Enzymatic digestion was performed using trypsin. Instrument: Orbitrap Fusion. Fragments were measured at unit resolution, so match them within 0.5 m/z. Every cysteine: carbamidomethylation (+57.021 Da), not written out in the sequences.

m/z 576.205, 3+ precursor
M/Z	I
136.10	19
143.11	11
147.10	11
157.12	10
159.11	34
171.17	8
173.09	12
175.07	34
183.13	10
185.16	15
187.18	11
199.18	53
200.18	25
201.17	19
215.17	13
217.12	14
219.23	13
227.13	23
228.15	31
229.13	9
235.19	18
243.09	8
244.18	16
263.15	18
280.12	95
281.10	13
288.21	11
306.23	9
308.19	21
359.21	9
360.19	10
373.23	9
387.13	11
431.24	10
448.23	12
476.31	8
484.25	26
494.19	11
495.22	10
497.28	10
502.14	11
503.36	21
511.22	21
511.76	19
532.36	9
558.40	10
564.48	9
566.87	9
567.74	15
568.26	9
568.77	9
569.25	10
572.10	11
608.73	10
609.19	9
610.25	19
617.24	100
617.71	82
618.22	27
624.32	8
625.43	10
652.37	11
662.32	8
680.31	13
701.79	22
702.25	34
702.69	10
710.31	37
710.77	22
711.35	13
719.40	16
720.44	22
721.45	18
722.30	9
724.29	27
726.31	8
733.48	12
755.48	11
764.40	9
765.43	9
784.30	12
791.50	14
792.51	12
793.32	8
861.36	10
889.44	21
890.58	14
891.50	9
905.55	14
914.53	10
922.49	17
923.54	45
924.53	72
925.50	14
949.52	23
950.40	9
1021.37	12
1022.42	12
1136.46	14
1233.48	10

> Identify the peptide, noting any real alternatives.
CFWPDCHNCCDR
Conf.: 0.99
Runners-up: none found

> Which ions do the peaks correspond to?
175.07	y1
610.25	y4
724.29	y5
861.36	y6
431.24	y6^2+
1021.37	y7
511.22	y7^2+
1136.46	y8
1233.48	y9
617.24	y9^2+
710.31	y10^2+
308.19	b2
494.19	b3
719.40	b10^2+
157.12	y1-H2O
280.12	a2
502.14	b7^2+ or y7-H2O^2+
159.11	W immonium

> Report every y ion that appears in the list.
y1, y4, y5, y6, y7, y8, y9 and y10.

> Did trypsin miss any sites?
None present.